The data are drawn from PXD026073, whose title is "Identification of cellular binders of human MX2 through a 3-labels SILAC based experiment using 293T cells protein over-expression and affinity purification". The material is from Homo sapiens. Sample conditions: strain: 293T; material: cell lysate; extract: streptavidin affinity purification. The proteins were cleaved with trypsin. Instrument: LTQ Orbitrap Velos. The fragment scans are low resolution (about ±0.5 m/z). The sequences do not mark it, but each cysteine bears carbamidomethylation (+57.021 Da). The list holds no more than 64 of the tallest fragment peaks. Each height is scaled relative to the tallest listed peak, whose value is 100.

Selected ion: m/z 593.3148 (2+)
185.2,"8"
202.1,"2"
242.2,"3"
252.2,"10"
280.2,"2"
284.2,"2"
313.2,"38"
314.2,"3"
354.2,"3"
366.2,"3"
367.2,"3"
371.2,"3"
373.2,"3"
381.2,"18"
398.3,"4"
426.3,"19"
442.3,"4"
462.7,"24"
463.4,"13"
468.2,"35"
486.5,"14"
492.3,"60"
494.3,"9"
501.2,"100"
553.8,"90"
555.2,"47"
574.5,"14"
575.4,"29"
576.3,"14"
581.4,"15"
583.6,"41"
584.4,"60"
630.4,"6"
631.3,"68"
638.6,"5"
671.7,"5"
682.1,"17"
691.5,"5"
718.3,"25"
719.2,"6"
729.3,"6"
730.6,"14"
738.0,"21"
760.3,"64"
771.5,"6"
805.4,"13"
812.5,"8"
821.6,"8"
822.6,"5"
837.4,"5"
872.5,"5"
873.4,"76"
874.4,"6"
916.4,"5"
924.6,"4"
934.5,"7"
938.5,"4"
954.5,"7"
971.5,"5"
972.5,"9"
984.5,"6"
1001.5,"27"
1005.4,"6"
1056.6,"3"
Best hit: AIQLEYSEAR(+6) (99%)
PTMs: a heavy SILAC label on R10
Formula: C45[13C]6H82N14O18
Error: +1.5 ppm
Matched intensity: 56%
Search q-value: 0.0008
Observed mass: 1184.615 Da
Order taken from the database: A1-I2
Fragment annotation:
252.2	y2
381.2	y3
468.2	y4
631.3	y5
760.3	y6
873.4	y7
1001.5	y8
501.2	y8^2
185.2	b2
313.2	b3
426.3	b4
555.2	b5
718.3	b6
805.4	b7
934.5	b8
1005.4	b9
984.5	y8-NH3
916.4	b8-H2O
398.3	a4
584.4	precursor-H2O^2
719.2	b6 iso1
874.4	y7 iso1